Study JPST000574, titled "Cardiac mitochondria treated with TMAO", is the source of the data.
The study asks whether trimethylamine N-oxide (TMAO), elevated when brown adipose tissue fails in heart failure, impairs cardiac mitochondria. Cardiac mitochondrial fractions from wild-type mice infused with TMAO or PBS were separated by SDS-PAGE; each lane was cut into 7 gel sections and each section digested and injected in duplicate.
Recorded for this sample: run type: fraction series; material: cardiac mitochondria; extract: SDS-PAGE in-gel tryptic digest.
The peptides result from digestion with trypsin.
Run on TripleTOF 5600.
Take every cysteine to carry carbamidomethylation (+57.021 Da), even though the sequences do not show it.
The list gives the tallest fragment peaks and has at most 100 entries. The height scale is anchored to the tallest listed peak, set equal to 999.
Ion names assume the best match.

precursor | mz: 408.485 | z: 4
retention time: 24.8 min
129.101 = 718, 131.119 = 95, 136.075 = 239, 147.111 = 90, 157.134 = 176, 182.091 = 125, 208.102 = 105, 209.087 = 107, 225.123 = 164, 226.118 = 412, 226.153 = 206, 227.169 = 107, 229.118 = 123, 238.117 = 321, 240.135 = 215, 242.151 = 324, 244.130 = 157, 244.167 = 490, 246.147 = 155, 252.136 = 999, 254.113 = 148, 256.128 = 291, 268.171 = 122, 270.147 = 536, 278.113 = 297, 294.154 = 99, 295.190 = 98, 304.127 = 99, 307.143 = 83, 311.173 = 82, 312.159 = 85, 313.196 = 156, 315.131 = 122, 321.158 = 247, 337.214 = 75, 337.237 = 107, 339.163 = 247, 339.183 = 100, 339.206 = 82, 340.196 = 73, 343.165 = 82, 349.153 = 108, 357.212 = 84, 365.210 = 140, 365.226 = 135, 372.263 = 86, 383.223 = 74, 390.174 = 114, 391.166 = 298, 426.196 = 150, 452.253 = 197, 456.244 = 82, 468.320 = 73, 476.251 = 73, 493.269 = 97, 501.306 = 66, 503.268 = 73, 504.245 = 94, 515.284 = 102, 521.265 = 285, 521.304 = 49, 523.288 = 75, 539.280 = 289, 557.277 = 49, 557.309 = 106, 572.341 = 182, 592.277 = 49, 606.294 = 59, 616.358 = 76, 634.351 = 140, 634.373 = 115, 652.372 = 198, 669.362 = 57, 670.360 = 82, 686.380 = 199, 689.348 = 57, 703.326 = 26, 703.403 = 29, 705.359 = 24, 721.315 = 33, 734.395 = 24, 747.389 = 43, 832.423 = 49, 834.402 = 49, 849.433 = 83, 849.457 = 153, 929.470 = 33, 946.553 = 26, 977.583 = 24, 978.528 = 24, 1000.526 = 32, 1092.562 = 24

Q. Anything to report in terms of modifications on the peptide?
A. No.

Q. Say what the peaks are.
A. y1 (147.111), y2 (244.167), y3 (372.263), y4 (501.306), y5 (572.341), y6 (686.380), y7 (849.457), y9 (1092.562), b2 (242.151), y1-H2O (129.101), y6-NH3 (669.362), y7-NH3 (832.423), b2-NH3 (225.123), b7-NH3++ (383.223), b10-NH3++ (557.309), b13-NH3++ (734.395), immonium Y (136.075)

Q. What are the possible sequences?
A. IQALLDKYNAEKPK (prob. 99%)

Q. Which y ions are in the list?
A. y1, y2, y3, y4, y5, y6, y7 and y9.

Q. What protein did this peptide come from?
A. Catalase (Cat, P24270), residues 493 to 506.